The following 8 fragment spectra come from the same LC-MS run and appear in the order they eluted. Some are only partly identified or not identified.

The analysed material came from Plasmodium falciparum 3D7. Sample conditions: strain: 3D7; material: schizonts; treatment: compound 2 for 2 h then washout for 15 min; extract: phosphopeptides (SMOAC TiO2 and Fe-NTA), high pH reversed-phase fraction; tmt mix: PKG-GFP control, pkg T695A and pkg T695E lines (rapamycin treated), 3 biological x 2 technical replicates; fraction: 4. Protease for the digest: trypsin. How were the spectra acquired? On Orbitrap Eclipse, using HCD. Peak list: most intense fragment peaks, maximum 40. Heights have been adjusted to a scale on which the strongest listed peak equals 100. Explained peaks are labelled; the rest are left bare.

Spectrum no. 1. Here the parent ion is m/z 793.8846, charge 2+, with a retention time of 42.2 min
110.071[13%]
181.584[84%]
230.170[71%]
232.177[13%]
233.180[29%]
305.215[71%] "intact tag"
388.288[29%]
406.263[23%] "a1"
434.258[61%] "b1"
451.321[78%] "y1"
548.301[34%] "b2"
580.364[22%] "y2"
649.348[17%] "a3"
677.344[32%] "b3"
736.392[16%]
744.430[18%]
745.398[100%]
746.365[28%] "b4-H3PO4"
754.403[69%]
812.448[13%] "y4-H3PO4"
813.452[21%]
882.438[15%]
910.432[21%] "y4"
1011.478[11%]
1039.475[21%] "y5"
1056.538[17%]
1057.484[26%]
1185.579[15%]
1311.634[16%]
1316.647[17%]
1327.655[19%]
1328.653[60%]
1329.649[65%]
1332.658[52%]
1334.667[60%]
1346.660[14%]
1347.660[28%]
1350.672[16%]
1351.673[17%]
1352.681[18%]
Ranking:
- [TMTpro]-ENES[Phospho]YEK[TMTpro] 80%
- [TMTpro]-ENESY[Phospho]EK[TMTpro] 20%
The fragments leave the site open.

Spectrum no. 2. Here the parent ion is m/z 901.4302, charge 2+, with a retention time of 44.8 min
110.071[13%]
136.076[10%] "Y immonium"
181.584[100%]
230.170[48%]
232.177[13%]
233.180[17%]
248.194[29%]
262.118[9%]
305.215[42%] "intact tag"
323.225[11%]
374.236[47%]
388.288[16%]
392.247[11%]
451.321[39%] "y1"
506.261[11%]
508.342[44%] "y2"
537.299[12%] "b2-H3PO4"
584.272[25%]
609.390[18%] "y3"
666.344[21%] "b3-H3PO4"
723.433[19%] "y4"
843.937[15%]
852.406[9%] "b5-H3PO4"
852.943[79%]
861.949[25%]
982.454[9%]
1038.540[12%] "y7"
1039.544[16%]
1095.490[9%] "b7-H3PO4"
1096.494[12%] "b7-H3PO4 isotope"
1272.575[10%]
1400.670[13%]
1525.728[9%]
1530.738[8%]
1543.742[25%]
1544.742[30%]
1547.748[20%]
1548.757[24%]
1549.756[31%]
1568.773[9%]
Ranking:
- [TMTpro]-S[Phospho]YEGEENTGK[TMTpro] 99%

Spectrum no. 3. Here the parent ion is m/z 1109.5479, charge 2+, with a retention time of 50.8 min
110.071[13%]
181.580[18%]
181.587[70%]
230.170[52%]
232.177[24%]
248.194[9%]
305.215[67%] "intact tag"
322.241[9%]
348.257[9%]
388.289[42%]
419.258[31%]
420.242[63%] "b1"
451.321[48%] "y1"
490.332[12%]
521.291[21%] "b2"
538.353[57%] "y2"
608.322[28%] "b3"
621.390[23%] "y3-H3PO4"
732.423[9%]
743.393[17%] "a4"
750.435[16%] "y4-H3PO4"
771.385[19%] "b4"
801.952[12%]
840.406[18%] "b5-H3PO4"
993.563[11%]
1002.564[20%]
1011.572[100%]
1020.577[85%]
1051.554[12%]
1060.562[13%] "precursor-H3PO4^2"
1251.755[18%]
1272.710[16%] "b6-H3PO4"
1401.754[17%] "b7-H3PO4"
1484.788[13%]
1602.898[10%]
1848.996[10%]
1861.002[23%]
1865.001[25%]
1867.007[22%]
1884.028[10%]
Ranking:
- [TMTpro]-DTSYS[Phospho]K[TMTpro]ET[Phospho]SK[TMTpro] 95%

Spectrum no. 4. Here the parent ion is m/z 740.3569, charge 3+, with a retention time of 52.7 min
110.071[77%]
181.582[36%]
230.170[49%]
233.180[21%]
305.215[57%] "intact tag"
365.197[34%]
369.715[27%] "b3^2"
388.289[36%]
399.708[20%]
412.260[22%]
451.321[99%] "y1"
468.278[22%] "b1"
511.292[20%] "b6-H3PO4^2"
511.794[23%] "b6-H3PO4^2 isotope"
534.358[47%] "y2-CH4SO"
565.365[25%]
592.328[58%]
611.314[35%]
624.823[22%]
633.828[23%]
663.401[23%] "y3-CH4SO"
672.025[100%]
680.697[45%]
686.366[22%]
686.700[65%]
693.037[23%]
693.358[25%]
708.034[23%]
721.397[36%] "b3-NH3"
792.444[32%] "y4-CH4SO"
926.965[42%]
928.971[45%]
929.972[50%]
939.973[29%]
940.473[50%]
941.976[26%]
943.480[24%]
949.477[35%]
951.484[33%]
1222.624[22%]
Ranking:
- [TMTpro]-YRNITS[Phospho]EDEEM[Oxidation]K[TMTpro] 60%
- [TMTpro]-YRNIT[Phospho]SEDEEM[Oxidation]K[TMTpro] 30%
The fragments leave the site open.

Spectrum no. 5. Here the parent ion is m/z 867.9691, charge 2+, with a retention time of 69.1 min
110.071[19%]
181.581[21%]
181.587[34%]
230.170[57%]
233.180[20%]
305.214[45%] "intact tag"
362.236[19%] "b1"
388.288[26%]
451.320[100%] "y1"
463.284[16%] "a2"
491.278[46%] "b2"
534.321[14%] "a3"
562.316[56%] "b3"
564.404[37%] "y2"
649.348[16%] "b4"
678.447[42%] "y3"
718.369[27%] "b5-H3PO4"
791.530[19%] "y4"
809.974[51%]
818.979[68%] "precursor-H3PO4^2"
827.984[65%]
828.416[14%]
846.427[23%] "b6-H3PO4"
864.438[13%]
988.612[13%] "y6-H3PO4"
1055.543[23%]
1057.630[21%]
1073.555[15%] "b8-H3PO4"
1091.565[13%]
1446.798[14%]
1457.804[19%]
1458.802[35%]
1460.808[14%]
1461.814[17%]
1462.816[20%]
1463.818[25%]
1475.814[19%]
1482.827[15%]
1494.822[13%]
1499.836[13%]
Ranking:
- [TMTpro]-GEASS[Phospho]QLNLK[TMTpro] 99%

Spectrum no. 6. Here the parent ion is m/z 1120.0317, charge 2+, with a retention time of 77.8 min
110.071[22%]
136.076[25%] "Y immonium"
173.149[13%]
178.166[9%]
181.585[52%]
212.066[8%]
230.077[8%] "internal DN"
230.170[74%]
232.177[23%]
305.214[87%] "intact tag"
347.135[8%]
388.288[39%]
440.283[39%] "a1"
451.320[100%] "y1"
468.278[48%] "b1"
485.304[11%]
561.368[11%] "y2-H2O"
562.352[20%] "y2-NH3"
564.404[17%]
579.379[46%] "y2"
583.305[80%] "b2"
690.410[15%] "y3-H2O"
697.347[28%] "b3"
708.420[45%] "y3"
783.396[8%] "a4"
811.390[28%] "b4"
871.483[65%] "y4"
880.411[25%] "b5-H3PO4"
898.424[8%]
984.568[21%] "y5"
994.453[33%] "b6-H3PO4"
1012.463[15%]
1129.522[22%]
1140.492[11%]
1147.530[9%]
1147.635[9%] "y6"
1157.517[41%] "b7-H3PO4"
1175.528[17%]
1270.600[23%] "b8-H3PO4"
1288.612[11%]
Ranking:
- [TMTpro]-YDNNS[Phospho]NYIYEQK[TMTpro] 99%

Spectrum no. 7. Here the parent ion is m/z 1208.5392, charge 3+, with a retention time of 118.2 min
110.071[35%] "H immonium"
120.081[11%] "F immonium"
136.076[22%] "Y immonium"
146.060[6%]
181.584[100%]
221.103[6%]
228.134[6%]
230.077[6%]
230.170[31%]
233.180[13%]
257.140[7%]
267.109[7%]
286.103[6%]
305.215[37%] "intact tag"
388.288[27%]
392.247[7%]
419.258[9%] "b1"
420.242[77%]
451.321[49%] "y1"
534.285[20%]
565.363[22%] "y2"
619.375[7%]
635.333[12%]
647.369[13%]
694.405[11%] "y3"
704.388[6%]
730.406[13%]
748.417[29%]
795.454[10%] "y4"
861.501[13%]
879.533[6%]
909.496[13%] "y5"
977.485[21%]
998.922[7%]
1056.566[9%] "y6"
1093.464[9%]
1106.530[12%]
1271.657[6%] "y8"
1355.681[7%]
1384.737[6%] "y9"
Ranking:
- [TMTpro]-NT[Phospho]NLNDEM[Oxidation]DSEYEHFLTNFNTENK[TMTpro] 45%
- [TMTpro]-NTNLNDEM[Oxidation]DS[Phospho]EYEHFLTNFNTENK[TMTpro] 35%
- [TMTpro]-NTNLNDEM[Oxidation]DSEY[Phospho]EHFLTNFNTENK[TMTpro] 10%
The fragments leave the site open.

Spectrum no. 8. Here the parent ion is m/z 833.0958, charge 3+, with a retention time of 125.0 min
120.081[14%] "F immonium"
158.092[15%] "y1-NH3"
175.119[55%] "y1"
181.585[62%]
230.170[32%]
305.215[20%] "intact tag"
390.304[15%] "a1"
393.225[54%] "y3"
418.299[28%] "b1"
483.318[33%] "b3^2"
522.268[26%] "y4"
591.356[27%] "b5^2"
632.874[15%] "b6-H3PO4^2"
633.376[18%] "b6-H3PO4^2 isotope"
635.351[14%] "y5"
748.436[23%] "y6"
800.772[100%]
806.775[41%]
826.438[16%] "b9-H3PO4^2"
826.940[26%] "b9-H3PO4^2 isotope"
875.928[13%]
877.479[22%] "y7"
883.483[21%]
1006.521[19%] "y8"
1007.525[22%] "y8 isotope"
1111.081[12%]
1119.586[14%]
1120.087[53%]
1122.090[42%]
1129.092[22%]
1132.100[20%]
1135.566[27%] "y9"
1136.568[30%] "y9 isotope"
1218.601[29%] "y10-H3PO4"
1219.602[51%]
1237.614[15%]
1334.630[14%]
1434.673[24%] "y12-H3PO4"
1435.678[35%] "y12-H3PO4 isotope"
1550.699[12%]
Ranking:
- [TMTpro]-LK[TMTpro]DTDT[Phospho]EEELIEAFR 99%